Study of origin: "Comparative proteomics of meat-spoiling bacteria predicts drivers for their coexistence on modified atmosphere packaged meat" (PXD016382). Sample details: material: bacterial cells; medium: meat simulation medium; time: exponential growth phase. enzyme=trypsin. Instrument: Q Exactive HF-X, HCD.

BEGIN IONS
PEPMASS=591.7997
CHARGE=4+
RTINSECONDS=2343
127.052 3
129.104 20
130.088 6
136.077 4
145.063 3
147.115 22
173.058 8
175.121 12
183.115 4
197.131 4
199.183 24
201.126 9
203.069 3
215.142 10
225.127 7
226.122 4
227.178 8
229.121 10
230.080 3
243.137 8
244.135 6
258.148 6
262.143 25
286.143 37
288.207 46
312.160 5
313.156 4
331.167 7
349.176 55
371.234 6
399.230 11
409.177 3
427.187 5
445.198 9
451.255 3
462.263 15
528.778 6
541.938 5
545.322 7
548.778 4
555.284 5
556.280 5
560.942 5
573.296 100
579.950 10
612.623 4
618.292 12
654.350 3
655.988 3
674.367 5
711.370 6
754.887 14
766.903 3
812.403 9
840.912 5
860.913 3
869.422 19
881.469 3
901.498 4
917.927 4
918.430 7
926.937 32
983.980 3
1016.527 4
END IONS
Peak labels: 175.121 (y1), 545.322 (y4), 674.367 (y5), 901.498 (y7), 451.255 (y7++), 1016.527 (y8), 654.350 (y10++), 711.370 (y11++), 754.887 (y12++), 812.403 (y13++), 541.938 (y13+++), 840.912 (y14++), 560.942 (y14+++), 869.422 (y15++), 579.950 (y15+++), 926.937 (y16++), 618.292 (y16+++), 655.988 (y17+++), 173.058 (b2), 286.143 (b3), 399.230 (b4), 860.913 (y15-NH3++), 917.927 (y16-H2O++), 918.430 (y16-NH3++), 145.063 (a2), 258.148 (a3), 371.234 (a4), 230.080 (int. DGG), 136.077 (imm(Y))
Plausible peptides:
1. GDIIIDGGN(+0.98)SNYKDNLEQNKR	98%
PTMs: deamidation on N9 | Theoretical neutral mass: 2363.1353 Da | Bond coverage: 15 of 20 | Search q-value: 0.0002 | Protein match: Decarboxylating 6-phosphogluconate dehydrogenase (gnd, A0AB35G114)